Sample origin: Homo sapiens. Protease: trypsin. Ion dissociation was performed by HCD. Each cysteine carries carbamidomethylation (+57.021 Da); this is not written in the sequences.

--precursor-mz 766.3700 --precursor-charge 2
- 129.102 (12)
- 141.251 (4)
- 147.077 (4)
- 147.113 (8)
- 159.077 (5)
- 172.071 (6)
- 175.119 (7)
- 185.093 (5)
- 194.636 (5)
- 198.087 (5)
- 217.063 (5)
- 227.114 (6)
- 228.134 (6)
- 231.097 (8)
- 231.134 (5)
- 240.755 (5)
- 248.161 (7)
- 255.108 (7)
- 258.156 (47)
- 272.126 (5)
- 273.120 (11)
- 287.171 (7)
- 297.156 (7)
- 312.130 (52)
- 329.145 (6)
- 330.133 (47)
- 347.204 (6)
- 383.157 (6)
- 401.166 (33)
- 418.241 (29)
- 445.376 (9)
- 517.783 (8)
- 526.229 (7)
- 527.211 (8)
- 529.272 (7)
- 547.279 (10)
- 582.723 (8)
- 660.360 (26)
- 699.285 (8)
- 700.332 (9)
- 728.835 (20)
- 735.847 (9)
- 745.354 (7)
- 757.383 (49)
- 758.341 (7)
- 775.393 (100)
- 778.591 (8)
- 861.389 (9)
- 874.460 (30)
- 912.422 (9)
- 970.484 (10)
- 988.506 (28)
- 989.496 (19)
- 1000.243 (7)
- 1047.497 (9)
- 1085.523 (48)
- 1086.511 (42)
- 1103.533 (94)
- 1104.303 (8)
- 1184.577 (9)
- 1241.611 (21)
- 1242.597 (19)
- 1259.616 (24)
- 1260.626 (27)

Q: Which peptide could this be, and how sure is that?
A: (carb)-AGTGVDNVDLEAATR - secure

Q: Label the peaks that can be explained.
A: 159.08 (internal-GT), 172.07 (b2), 175.12 (y1), 255.11 (b3-H2O), 258.16 (y2-H2O), 272.13 (internal-GVD), 273.12 (b3), 312.13 (b4-H2O), 329.15 (internal-VDN), 347.20 (y3), 418.24 (y4), 526.23 (b6-H2O), 529.27 (y5-H2O), 547.28 (y5), 660.36 (y6), 757.38 (y7-H2O), 775.39 (y7), 874.46 (y8), 970.48 (y9-H2O), 988.51 (y9), 1085.52 (y10-H2O), 1086.51 (y10-NH3), 1103.53 (y10), 1184.58 (y11-H2O), 1241.61 (y12-H2O), 1242.60 (y12-NH3), 1259.62 (y12), 1260.63 (y12 isotope)

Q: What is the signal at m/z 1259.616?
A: m/z 1259.616 = y12; the last 12 residues (GVDNVDLEAATR), charge 1+.

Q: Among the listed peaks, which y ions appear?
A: y1, y3, y4, y5, y6, y7, y8, y9, y10 and y12.

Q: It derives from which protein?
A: D-3-phosphoglycerate dehydrogenase (PHGDH, O43175), residues 76 to 90.